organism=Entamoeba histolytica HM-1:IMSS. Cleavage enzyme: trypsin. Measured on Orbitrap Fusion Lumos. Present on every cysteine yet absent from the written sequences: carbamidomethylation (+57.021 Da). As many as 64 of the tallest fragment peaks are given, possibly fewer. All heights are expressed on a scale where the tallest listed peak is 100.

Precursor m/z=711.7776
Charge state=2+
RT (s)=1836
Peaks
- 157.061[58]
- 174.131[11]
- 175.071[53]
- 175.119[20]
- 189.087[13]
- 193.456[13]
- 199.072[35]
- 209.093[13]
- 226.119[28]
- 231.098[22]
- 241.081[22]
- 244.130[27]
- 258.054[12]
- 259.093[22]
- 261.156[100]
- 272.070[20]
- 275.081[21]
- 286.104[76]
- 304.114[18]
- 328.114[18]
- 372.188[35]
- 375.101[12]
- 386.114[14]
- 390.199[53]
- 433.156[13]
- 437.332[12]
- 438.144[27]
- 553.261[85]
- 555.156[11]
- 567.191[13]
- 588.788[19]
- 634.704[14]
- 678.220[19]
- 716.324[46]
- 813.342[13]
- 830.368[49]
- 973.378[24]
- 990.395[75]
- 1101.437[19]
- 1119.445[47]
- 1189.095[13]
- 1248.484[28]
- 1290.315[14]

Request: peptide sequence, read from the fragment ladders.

Precursor m/z 711.7776 at 2+ works out to 1421.541 Da neutral mass.

Beginning at water plus a proton (19.018), read the y ions from the C-terminus:
y2 261.156: +242.138 = tentatively E + L/I, or K + N, order unknown
y3 390.199: +129.043 = E
y4 553.261: +163.062 = Y
y5 716.324: +163.063 = Y
y6 830.368: +114.044 = N
y7 990.395: +160.027 = C(+57.02)
y8 1119.445: +129.050 = E
y9 1248.484: +129.039 = E
From the final y ion to the whole peptide (MH+): 174.06 = tentatively S + S

The b-ion series, read from the N-terminus, with a start of 1.007 (one proton):
b2 175.071: +174.064 = tentatively S + S
b3 304.114: +129.043 = E
b4 433.156: +129.042 = E

Reading, N- to C-terminus: [gap 174.064]EECNYYE[gap 242.138] (unresolved stretches are given as masses).

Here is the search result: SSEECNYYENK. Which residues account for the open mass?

174.064: SS, 174.064 by calculation
242.138: NK, 242.138 by calculation
Peptide mass: 1421.541 Da (calculated).

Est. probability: 0.99
Identified fragments: 157.06: b2-H2O | 175.07: b2 | 231.10: int EE-CO | 241.08: int EE-H2O | 244.13: y2-NH3 | 259.09: int EE | 261.16: y2 | 275.08: int CN | 286.10: b3-H2O | 304.11: b3 | 372.19: y3-H2O | 390.20: y3 | 433.16: b4 | 438.14: int CNY | 553.26: y4 | 716.32: y5 | 813.34: y6-NH3 | 830.37: y6 | 973.38: y7-NH3 | 990.40: y7 | 1101.44: y8-H2O | 1119.45: y8 | 1248.48: y9